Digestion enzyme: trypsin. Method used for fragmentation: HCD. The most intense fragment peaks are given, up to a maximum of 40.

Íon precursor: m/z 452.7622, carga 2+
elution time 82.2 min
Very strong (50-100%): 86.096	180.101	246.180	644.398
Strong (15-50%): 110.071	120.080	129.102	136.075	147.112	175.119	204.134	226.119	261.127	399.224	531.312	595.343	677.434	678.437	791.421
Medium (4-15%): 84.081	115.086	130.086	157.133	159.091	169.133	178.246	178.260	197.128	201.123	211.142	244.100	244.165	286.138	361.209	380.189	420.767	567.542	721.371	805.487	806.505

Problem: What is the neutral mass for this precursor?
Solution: 903.510 Da, i.e. (m/z − 1.00728) × 2.

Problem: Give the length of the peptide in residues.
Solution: A total of 8 residues.

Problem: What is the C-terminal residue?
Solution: Lysine, symbol K.

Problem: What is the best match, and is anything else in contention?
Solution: LM(+15.99)LGLDVK - confident, 99%

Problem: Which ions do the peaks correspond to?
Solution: [(147.112, "y1"), (246.180, "y2"), (361.209, "y3"), (531.312, "y5"), (644.398, "y6"), (261.127, "b2"), (129.102, "y1-H2O"), (130.086, "y1-NH3"), (197.128, "b2-CH4SO"), (595.343, "b6-CH4SO"), (286.138, "int. GLD"), (399.224, "int. LGLD"), (84.081, "imm. K-NH3"), (86.096, "imm. L/I")]